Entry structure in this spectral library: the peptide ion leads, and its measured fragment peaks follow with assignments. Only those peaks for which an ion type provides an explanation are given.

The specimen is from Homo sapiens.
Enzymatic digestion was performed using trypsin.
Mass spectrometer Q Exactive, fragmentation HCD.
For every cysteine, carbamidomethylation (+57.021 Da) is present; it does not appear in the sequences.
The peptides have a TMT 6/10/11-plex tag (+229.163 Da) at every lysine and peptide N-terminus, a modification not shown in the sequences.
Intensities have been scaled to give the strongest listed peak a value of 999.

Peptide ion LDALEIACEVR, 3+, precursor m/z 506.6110
133.043=45 [imm(C(cam))]
158.092=90 [y1-NH3+]
175.119=256 [y1+]
215.139=109 [int LE-CO]
230.170=218 [cleaved tag]
232.075=77 [int AC]
243.134=52 [int LE]
257.160=100 [y2-NH3+]
262.085=52 [int CE-CO]
274.187=366 [y2+]
282.133=27 [y4++]
290.080=127 [int CE]
315.260=62 [a1+]
343.254=117 [b1+]
361.117=98 [int ACE]
385.219=29 [y3-H2O+]
389.149=38 [int CEV]
403.230=138 [y3+]
458.281=955 [b2+]
501.323=137 [a3+]
529.318=999 [b3+]
546.234=55 [y4-NH3+]
563.260=384 [y4+]
614.407=160 [a4+]
617.270=32 [y5-NH3+]
634.298=681 [y5+]
642.402=521 [b4+]
743.451=157 [a5+]
747.382=256 [y6+]
771.445=721 [b5+]
858.414=51 [y7-H2O+]
876.425=132 [y7+]
Estimated probability: 0.99

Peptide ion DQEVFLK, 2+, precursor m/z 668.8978
120.081=91 [imm(F)]
230.170=999 [cleaved tag]
258.108=34 [int QE]
345.197=623 [b1+]
376.276=733 [y1+]
445.260=131 [a2+]
473.255=295 [b2+]
489.359=385 [y2+]
574.304=282 [a3+]
602.299=940 [b3+]
636.429=491 [y3+]
659.893=35 [precursor-H2O++]
660.388=104 [precursor-NH3++]
673.372=176 [a4+]
701.367=576 [b4+]
735.496=246 [y4+]
820.441=153 [a5+]
848.435=532 [b5+]
864.540=92 [y5+]
933.526=31 [a6+]
961.517=265 [b6+]
975.571=66 [y6-NH3+]
992.596=161 [y6+]
Estimated probability: 0.99

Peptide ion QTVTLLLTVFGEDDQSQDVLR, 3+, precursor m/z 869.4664
120.081=102 [imm(F)]
158.093=29 [y1-NH3+]
173.129=43 [int TV-CO]
175.119=186 [y1+]
187.071=34 [int GE]
197.129=83 [int TL-H2O]
199.181=46 [int LL-CO]
201.124=34 [int TV]
205.097=36 [int FG]
215.139=53 [int TL]
227.176=23 [int LL]
230.170=64 [cleaved tag]
244.093=34 [int DQ]
271.176=31 [y2-NH3+]
288.203=127 [y2+]
331.125=31 [int DQS]
334.140=24 [int FGE]
358.229=77 [b1+]
387.271=228 [y3+]
449.168=26 [int FGED]
459.277=100 [b2+]
502.299=77 [y4+]
530.351=23 [a3+]
540.335=26 [b3-H2O+]
558.345=179 [b3+]
630.357=47 [y5+]
641.382=263 [b4-H2O+]
659.393=505 [b4+]
717.389=126 [y6+]
744.482=64 [a5+]
754.467=171 [b5-H2O+]
772.477=999 [b5+]
827.438=48 [y7-H2O+]
828.424=85 [y7-NH3+]
845.448=183 [y7+]
885.561=589 [b6+]
960.475=178 [y8+]
998.646=128 [b7+]
1075.502=136 [y9+]
1081.682=239 [b8-H2O+]
1099.692=43 [b8+]
1186.535=26 [y10-H2O+]
1204.543=76 [y10+]
1243.557=27 [y11-H2O+]
1244.550=34 [y11-NH3+]
1261.567=340 [y11+]
1390.626=26 [y12-H2O+]
1391.617=33 [y12-NH3+]
1408.634=282 [y12+]
1507.702=42 [y13+]
1608.750=42 [y14+]
Estimated probability: 0.99